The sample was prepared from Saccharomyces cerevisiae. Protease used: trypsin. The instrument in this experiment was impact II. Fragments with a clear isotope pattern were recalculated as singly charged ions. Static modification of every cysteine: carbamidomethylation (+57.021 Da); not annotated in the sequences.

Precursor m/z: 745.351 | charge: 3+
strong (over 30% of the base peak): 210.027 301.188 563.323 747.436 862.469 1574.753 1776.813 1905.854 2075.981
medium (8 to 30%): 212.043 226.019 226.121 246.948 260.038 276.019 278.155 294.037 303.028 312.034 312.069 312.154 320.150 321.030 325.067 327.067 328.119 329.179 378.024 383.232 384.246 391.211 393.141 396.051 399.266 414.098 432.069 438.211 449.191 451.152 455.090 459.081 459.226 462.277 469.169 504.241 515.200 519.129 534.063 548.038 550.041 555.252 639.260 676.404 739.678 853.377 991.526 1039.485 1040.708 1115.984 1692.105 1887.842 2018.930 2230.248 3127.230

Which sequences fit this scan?
SAGLEN[Deamidated]SHVDMTEDAITALMK
Confidence: 85%
Not ruled out: SAGLENSHVDMTEDAITALMK as its M+1 isotope 5%
Either deamidation, or the instrument picked a heavier isotope.

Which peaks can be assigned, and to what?
278.16 → y2
462.28 → y4
563.32 → y5
676.40 → y6
747.44 → y7
862.47 → y8
991.53 → y9
1574.75 → y14
1776.81 → y16
1905.85 → y17
2018.93 → y18
2075.98 → y19
329.18 → b4
1887.84 → y17-H2O
555.25 → b6-H2O
301.19 → a4
739.68 → precursor-NH3(3+)
469.17 → internal-EN[Deamidated]SH

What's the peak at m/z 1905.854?
The peak at m/z 1905.854 belongs to y17, i.e. the last 17 residues (ENSHVDMTEDAITALMK), charge 1+.

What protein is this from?
Lon protease homolog, mitochondrial (PIM1, P36775), residues 791 to 811.

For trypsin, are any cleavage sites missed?
Missed cleavages: none.

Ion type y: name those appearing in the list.
y2, y4, y5, y6, y7, y8, y9, y14, y16, y17, y18 and y19.